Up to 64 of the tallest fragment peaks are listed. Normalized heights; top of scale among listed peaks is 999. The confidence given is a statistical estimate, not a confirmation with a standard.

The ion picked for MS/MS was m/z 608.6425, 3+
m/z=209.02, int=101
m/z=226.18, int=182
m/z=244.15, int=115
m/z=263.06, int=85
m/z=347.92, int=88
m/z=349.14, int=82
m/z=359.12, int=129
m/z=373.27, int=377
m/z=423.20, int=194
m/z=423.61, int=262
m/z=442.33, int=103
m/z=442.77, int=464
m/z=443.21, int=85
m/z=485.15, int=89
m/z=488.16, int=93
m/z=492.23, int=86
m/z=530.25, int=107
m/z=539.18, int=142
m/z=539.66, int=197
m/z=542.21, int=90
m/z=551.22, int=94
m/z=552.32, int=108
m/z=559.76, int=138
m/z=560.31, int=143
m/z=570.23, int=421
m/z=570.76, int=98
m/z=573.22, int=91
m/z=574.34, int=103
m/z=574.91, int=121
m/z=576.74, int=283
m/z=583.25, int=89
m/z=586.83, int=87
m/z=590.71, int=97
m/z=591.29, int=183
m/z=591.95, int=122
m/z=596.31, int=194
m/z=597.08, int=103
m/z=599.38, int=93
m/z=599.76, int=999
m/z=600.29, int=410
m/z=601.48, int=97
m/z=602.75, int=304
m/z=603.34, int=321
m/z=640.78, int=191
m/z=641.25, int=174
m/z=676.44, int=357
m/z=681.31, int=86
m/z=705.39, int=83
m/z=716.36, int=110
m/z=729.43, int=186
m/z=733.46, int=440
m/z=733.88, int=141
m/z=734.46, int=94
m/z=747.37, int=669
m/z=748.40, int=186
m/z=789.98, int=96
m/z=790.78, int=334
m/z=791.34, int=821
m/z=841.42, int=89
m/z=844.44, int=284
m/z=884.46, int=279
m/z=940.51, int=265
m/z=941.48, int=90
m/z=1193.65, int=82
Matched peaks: 226.18: b2-H2O, 244.15: b2, 359.12: b3, 442.77: y9 2+, 539.18: b10 2+, 574.91: b11 2+, 602.75: parent-H2O 3+, 640.78: y13 2+, 676.44: y7, 729.43: y8-H2O, 733.46: y15 2+, 747.37: y8, 748.40: y8 isotope, 789.98: b16 2+, 791.34: y16 2+, 841.42: b8, 884.46: y9, 940.51: b9, 941.48: b9 isotope, 1193.65: y12
Possible peptides:
1. DKDGQSPLVHAANTGSVK | high, 99%
Modified residues: none; Molecular formula: C76H126N24O28; Error: -6.4 ppm; Cleavages seen: 9 of 17; Species: Prymnesium parvum; Measured neutral mass: 1822.906 Da

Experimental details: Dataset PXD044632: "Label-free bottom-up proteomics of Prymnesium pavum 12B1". The specimen is from Prymnesium parvum. The sample: strain: 12B1; material: lyophilized cell pellet; extract: tryptic peptides (urea/SDS lysate). Cleaved with trypsin. Mass spectrometer: Orbitrap Fusion. Fragmentation method: CID. Fragment tolerance: 0.5 m/z.